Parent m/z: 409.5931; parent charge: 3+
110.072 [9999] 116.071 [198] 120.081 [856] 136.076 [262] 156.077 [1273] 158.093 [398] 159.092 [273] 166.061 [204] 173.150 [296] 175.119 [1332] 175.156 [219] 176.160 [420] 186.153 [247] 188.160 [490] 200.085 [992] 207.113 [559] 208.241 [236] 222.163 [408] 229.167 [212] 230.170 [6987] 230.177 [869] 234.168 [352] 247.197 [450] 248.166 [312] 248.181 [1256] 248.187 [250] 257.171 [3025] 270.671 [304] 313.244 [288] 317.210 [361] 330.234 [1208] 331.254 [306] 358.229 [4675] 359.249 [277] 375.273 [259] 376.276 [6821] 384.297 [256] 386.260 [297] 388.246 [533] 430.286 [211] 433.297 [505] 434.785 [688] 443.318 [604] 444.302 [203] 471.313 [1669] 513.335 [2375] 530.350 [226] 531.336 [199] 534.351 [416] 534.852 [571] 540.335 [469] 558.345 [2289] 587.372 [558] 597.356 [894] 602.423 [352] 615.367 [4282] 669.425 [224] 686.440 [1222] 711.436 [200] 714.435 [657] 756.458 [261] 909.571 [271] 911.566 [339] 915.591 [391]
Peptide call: (tmt)-QISGVHK(tmt)
Assignment confidence: 99%
Precursor error: +2.1 ppm | Matched intensity: 72% | Bonds covered: 6 of 6 | Protein's organism: Homo sapiens | Observed mass: 1225.757 Da
Interpreted peaks:
  110.07 immonium H
  230.17 intact tag
  257.17 y2++
  330.23 a1
  358.23 b1
  359.25 y1-NH3
  376.28 y1
  443.32 a2
  471.31 b2
  513.34 y2
  530.35 a3
  540.34 b3-H2O
  558.35 b3
  587.37 a4
  597.36 b4-H2O
  615.37 b4
  669.43 y4
  686.44 a5
  714.44 b5
  756.46 y5

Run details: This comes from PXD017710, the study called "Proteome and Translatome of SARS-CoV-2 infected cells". Species sampled: Homo sapiens. Recorded for this sample: run type: fraction series; material: cells; fraction: 8. Digestion was done with trypsin. MS instrument: Q Exactive HF | fragmentation: HCD.